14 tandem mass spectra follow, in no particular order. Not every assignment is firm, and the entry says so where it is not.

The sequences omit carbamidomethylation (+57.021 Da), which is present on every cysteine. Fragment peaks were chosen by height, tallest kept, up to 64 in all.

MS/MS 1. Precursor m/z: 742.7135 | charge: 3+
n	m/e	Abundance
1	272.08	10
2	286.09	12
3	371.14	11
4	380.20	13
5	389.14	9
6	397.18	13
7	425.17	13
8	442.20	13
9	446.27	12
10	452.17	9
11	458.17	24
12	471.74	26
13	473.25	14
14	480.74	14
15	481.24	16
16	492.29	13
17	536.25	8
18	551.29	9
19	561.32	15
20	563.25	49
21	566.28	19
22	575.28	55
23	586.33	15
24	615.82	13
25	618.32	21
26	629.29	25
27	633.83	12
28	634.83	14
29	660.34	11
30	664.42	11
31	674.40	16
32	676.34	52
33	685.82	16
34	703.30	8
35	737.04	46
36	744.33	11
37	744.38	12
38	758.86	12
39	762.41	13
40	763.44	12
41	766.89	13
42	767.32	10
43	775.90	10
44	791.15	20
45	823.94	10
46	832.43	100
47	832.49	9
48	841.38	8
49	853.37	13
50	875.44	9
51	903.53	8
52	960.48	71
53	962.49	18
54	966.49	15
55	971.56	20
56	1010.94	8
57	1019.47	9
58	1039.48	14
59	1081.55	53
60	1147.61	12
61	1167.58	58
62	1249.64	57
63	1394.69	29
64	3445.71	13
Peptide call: LHQLSLSWDSVQGVLDSWR [90%]
Chemical formula: C100H152N28O30
Explained intensity: 48%
Bonds covered: 6 of 18
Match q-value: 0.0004
Order not fixed by the main ion series: L1-L4, S5-S10, G13-V14, D16-R19
Peak annotations:
m/z 832.43: y7
m/z 960.48: y8
m/z 1167.58: b10
m/z 575.28: b10-18^2
m/z 676.34: y5
m/z 563.25: y4
m/z 737.04: p-17^3
m/z 1394.69: b12
m/z 471.74: y8-18^2
m/z 674.40: b6-18
m/z 561.32: b5-18
m/z 480.74: y8^2
m/z 492.29: b4
m/z 762.41: b7-17
m/z 766.89: b14-18^2
m/z 758.86: y13-18^2
m/z 633.83: b11^2
m/z 775.90: b14^2
m/z 823.94: b15-17^2

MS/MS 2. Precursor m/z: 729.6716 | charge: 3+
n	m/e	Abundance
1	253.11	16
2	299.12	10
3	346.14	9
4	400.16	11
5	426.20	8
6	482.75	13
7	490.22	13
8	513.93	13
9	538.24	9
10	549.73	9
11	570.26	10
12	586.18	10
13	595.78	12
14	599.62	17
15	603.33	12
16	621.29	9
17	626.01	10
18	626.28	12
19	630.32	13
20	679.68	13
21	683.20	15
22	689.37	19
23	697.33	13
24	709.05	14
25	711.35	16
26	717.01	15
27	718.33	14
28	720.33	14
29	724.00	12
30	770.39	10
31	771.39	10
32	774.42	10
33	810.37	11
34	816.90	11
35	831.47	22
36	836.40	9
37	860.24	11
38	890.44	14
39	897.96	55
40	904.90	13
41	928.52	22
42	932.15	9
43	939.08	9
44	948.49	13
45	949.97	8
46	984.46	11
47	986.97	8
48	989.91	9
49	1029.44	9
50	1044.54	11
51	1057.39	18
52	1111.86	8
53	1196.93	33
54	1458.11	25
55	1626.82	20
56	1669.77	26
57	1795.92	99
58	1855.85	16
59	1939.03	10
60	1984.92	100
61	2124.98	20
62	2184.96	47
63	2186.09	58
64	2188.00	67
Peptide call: TTEWTECHVDPLLSQQDK [90%]
Chemical formula: C93H143N25O34S
Explained intensity: 19%
Bonds covered: 5 of 17
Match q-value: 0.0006
Order not fixed by the main ion series: W4-D10, L12-S14, Q15-K18
Peak annotations:
m/z 1984.92: y16
m/z 1669.77: b14
m/z 928.52: y8
m/z 831.47: y7
m/z 1855.85: y15
m/z 711.35: y12-18^2
m/z 724.00: p-17^3
m/z 984.46: y16-17^2

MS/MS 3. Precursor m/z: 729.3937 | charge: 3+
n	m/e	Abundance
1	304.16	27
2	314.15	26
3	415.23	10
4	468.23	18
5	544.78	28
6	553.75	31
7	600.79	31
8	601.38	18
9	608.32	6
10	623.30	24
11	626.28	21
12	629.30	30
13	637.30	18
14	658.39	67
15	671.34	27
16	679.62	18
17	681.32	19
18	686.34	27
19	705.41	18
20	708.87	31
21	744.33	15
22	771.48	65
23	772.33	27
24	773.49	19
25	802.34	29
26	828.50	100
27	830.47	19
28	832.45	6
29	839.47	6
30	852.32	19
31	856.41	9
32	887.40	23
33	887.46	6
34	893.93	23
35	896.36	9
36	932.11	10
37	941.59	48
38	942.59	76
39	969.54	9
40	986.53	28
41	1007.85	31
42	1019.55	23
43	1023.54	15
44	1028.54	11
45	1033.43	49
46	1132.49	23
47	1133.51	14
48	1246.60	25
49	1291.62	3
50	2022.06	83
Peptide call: MTVYLHSENGILGLGPFPLK [90%]
Chemical formula: C102H160N24O27S
Explained intensity: 35%
Bonds covered: 6 of 19
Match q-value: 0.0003
Order not fixed by the main ion series: M1-L5, H6-I11, P16-K20
Peak annotations:
m/z 828.50: y8
m/z 2022.06: b19-18
m/z 658.39: y6
m/z 771.48: y7
m/z 941.59: y9
m/z 314.15: b3-18
m/z 623.30: b11^2
m/z 1019.55: y19-17^2
m/z 601.38: y5
m/z 608.32: b5

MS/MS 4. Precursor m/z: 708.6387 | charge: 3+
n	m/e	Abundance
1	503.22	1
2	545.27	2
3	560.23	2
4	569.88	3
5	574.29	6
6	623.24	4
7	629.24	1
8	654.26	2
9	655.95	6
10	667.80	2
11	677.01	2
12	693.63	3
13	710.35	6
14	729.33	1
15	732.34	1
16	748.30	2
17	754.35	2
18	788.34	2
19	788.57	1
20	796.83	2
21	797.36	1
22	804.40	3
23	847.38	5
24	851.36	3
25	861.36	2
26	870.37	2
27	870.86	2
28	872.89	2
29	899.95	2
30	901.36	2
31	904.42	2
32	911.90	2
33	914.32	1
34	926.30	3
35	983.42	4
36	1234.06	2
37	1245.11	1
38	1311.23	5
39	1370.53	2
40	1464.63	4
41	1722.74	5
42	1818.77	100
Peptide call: TGFPEEESREDGTDAEQAR [90%]
Chemical formula: C85H130N26O38
Explained intensity: 62%
Bonds covered: 7 of 18
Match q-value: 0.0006
Order not fixed by the main ion series: T1-G2, S8-D11, G12-D14, A15-R19
Peak annotations:
m/z 1818.77: y16
m/z 655.95: y17^3
m/z 574.29: y5
m/z 847.38: y8
m/z 983.42: y17^2
m/z 901.36: y16-17^2
m/z 861.36: y15^2
m/z 667.80: y12^2
m/z 796.83: y14^2

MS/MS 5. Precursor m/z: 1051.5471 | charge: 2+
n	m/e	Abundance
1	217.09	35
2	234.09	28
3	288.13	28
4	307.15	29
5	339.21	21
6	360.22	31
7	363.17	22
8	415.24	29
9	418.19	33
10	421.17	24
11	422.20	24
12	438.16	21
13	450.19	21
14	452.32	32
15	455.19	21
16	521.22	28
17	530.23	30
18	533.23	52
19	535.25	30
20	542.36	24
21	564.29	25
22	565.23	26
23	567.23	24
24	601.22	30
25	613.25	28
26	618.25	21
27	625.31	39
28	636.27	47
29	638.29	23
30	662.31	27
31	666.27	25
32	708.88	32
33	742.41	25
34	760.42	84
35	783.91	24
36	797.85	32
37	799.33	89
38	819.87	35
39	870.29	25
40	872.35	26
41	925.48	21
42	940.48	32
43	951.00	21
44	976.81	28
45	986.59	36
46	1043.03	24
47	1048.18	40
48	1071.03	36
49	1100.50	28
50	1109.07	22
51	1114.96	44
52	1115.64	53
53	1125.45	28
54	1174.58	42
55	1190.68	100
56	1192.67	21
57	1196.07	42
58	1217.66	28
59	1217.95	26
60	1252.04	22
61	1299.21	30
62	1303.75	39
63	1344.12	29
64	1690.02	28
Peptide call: SQAYADYIGFILTLNEGVK [90%]
Chemical formula: C97H148N22O30
Explained intensity: 29%
Bonds covered: 6 of 18
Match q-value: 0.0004
Order not fixed by the main ion series: S1-Y4, A5-D6, G9-F10, T13-K19
Peak annotations:
m/z 1190.68: y11
m/z 799.33: b7
m/z 760.42: y7
m/z 1115.64: y10-18
m/z 636.27: b6
m/z 1303.75: y12
m/z 986.59: y9
m/z 742.41: y7-18
m/z 422.20: a4
m/z 1043.03: p-17^2
m/z 421.17: int AYAD
m/z 363.17: int QAY
m/z 450.19: b4
m/z 618.25: b6-18

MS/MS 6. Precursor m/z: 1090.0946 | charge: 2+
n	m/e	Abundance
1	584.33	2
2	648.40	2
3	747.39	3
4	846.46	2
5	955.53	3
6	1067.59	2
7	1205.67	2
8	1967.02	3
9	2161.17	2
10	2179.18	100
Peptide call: IVIEEYVQHLSGYFLQLK [90%]
Chemical formula: C104H159N23O28
Explained intensity: 97%
Bonds covered: 7 of 17
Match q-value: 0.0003
Order not fixed by the main ion series: I1-V2, I3-E5, H9-L10, S11-Y13, F14-K18
Peak annotations:
m/z 2179.18: p
m/z 747.39: b6
m/z 1967.02: y16
m/z 955.53: y8
m/z 1205.67: y10
m/z 846.46: b7
m/z 584.33: b5
m/z 648.40: y5

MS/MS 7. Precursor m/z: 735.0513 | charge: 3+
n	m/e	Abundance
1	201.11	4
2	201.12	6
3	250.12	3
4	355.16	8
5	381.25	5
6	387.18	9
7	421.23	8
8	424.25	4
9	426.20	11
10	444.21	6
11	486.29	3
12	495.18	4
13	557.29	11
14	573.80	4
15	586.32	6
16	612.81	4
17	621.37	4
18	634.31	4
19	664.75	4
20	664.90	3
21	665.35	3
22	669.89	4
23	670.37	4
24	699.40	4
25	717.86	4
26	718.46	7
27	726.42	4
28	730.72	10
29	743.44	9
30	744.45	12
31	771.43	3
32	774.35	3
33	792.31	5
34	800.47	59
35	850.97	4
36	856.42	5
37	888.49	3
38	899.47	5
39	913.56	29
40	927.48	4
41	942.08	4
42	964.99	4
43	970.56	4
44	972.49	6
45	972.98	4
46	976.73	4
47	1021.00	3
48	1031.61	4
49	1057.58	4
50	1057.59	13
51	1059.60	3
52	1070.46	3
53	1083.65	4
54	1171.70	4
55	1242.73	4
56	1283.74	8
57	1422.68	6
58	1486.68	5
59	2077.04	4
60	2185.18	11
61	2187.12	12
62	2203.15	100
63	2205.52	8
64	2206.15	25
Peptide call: KMESSVEELISDHLLAVFR [90%]
Chemical formula: C97H159N25O31S
Explained intensity: 28%
Bonds covered: 7 of 18
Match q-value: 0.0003
Order not fixed by the main ion series: K1-M2, E3-V6, D12-H13, A16-R19
Peak annotations:
m/z 2203.15: p
m/z 387.18: b7-18^2
m/z 1283.74: y11
m/z 718.46: y6
m/z 972.49: y17^2
m/z 899.47: y16-17^2
m/z 856.42: b15^2
m/z 1057.58: y9
m/z 970.56: y8
m/z 771.43: y13^2

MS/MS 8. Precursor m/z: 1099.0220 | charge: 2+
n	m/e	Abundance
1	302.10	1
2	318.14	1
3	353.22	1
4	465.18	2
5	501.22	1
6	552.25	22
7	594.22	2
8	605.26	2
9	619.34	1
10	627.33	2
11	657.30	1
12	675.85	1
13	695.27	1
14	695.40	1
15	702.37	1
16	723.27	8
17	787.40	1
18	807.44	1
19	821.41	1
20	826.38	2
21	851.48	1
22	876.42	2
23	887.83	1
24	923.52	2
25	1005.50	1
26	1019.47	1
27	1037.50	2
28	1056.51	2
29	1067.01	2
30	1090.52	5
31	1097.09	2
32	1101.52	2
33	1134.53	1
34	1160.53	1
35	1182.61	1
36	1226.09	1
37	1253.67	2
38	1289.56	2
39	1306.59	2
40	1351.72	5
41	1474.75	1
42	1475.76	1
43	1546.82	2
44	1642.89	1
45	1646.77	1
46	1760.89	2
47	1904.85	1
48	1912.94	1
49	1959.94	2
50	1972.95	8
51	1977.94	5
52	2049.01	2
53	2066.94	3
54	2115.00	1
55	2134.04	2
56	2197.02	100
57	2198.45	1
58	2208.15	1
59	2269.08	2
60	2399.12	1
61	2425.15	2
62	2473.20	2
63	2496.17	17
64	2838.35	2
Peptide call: YGPM(ox)EEPQVIEKDLPCYL [90%]
Chemical formula: C98H149N21O32S2
Explained intensity: 58%
Bonds covered: 6 of 17
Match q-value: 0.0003
Order not fixed by the main ion series: Y1-M4, P7-I10, K12-L14, P15-L18
Peak annotations:
m/z 2197.02: p
m/z 552.25: y4
m/z 723.27: b6
m/z 1037.50: y8
m/z 465.18: b4
m/z 1067.01: p-64^2
m/z 1959.94: y16-17
m/z 594.22: b5
m/z 1289.56: b11
m/z 1912.94: y16-64
m/z 695.27: a6
m/z 1475.76: y12+i
m/z 1474.75: y12
m/z 1019.47: y8-18
m/z 1160.53: b10

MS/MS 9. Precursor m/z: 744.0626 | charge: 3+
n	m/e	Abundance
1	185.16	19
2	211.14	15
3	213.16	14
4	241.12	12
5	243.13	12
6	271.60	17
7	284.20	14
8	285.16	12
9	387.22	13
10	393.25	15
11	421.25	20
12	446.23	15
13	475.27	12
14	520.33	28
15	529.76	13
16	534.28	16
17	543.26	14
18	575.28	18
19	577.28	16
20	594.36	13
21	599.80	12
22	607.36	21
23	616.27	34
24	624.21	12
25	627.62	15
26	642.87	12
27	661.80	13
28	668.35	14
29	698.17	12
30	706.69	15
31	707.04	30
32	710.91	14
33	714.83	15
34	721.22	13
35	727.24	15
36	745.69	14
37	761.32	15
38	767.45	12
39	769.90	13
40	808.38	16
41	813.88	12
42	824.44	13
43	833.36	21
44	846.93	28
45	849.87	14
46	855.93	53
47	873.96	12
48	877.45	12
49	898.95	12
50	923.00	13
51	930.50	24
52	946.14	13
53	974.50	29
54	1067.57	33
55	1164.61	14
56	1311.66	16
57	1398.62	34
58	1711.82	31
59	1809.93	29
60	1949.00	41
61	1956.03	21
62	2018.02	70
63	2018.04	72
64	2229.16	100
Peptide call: LVAHVSWELQHYHQLLEK [90%]
Chemical formula: C104H156N28O27
Explained intensity: 29%
Bonds covered: 8 of 17
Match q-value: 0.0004
Order not fixed by the main ion series: L1-V2, W7-Q10, H13-K18
Peak annotations:
m/z 2018.02: y16
m/z 855.93: y13^2
m/z 1067.57: y8
m/z 1711.82: b14-17
m/z 1809.93: y14
m/z 846.93: y13-18^2
m/z 520.33: b5
m/z 930.50: y7
m/z 607.36: b6
m/z 421.25: b4
m/z 534.28: y8^2
m/z 284.20: b3
m/z 213.16: b2
m/z 767.45: y6

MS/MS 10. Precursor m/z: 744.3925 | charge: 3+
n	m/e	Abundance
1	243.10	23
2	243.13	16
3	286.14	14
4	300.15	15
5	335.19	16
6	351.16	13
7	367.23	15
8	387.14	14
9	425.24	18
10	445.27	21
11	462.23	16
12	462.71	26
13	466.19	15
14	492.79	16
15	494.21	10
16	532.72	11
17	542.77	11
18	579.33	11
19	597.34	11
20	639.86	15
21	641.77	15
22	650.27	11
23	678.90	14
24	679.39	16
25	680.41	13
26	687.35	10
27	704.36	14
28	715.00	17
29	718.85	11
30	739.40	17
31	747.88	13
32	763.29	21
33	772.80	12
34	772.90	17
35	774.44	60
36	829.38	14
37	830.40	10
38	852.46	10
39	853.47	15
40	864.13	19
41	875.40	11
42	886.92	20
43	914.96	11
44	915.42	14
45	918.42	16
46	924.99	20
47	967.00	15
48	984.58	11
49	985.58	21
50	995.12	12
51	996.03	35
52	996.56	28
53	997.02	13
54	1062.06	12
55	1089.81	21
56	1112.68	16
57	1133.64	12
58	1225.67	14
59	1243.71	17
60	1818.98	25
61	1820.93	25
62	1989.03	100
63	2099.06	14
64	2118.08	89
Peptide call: IEGLDSEMIMKPLVTEINAK [90%]
Chemical formula: C97H167N23O32S2
Explained intensity: 32%
Bonds covered: 9 of 19
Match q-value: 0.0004
Order not fixed by the main ion series: G3-D5, S6-M8, P12-L13, V14-E16, I17-K20
Peak annotations:
m/z 1989.03: y18
m/z 2118.08: y19
m/z 774.44: y7
m/z 445.27: y4
m/z 1243.71: y11
m/z 243.13: b2
m/z 1112.68: y10
m/z 492.79: y9^2
m/z 678.90: y12^2
m/z 984.58: y9
m/z 875.40: b8
m/z 852.46: y15^2

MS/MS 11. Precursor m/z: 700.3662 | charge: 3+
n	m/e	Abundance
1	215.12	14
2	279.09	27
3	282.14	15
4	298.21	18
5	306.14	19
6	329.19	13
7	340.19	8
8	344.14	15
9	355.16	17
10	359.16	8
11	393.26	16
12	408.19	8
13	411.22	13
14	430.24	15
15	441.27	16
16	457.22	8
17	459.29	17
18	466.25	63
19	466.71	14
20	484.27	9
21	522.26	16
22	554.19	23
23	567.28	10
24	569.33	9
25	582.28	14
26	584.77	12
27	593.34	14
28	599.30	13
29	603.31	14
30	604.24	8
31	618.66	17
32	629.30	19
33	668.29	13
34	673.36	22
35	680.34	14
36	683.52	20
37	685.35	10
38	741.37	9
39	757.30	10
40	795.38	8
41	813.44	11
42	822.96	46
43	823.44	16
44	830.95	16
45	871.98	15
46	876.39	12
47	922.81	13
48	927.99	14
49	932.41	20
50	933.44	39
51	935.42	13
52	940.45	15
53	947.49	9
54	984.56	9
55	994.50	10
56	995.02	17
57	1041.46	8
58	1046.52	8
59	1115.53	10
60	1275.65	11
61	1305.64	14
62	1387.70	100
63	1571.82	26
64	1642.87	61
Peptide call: IDEVAALIAATVHDVDHPGR [45%] / LDEVAALIAATVHDVDHPGR [45%]
Peak annotations for the leading candidate:
m/z 1387.70: y13
m/z 466.25: y4
m/z 1642.87: y16
m/z 1571.82: y15
m/z 629.30: y12-17^2
m/z 298.21: int ALI
m/z 680.34: y6
m/z 466.71: y8^2
m/z 599.30: b6
m/z 329.19: y3
m/z 685.35: y13-18^2
m/z 1115.53: y10-17
m/z 795.38: y7
m/z 457.22: b4

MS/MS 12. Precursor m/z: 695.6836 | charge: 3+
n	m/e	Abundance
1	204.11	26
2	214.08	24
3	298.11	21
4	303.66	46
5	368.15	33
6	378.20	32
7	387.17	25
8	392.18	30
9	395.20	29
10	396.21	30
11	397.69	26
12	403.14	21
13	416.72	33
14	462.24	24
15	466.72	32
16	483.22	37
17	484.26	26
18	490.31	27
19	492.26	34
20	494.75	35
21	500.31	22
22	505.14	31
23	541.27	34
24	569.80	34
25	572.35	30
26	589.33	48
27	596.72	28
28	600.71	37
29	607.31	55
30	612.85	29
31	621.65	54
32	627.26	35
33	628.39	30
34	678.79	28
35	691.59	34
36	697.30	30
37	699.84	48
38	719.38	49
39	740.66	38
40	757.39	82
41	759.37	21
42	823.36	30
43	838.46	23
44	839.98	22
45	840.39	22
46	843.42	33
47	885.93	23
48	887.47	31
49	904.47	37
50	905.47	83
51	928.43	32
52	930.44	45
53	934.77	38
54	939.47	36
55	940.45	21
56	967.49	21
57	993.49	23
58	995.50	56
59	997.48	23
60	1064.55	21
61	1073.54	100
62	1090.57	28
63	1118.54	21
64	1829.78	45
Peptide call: KEHPNLFEWFCVHTLK [90%]
Chemical formula: C98H141N25O24S
Explained intensity: 21%
Bonds covered: 7 of 15
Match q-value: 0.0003
Order not fixed by the main ion series: K1-H3, F7-E8, C11-K16
Peak annotations:
m/z 1073.54: y8-17
m/z 757.39: y6
m/z 995.50: b8
m/z 719.38: b6
m/z 303.66: b5^2
m/z 904.47: y7
m/z 492.26: b4
m/z 395.20: b3
m/z 1090.57: y8

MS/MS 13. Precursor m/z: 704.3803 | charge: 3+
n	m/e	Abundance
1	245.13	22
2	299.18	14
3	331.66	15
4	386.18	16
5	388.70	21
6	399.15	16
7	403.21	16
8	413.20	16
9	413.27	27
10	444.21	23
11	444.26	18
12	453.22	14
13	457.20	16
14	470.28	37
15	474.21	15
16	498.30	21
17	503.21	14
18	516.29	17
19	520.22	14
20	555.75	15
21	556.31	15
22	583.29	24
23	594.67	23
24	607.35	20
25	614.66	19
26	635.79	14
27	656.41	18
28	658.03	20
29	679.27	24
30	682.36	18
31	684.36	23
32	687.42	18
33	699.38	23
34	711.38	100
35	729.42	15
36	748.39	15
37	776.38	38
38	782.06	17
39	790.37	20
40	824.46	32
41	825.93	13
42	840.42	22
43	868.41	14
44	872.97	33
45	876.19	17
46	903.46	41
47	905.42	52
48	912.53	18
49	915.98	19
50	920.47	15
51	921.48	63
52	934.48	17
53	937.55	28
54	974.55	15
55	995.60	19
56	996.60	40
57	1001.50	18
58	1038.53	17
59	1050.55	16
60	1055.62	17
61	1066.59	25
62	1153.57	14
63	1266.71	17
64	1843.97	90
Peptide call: GLVPFTTESLELIENHIAK [90%]
Chemical formula: C96H155N23O30
Explained intensity: 20%
Bonds covered: 7 of 18
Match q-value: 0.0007
Order not fixed by the main ion series: G1-V3, F5-E8, S9-L10, E14-K19
Peak annotations:
m/z 711.38: y6
m/z 921.48: y16^2
m/z 872.97: y15^2
m/z 824.46: y7
m/z 937.55: y8
m/z 1066.59: y9
m/z 1266.71: y11

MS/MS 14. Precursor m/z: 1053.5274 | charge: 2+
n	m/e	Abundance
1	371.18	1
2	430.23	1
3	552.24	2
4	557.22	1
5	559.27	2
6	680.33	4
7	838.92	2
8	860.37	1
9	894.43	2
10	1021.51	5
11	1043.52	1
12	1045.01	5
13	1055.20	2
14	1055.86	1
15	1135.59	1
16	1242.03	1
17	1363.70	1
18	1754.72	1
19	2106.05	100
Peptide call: STLQEANDILNNLKDFDR [90%]
Chemical formula: C89H144N26O33
Explained intensity: 91%
Bonds covered: 5 of 17
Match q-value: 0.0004
Order not fixed by the main ion series: S1-Q4, A6-L10, N11-L13, D15-R18
Peak annotations:
m/z 2106.05: p
m/z 1045.01: p-17^2
m/z 1021.51: y8
m/z 680.33: y5
m/z 552.24: y4
m/z 559.27: b5
m/z 894.43: y15-17^2
m/z 838.92: y14^2
m/z 430.23: b4

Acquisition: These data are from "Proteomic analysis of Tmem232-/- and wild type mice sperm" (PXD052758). Sample: Mus musculus. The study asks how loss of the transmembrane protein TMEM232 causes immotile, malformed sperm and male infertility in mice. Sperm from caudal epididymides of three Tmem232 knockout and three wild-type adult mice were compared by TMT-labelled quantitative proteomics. Proteins were digested with trypsin. Acquired on timsTOF Pro. Processing: isotope clusters collapsed and converted to charge 1; other peaks left as measured.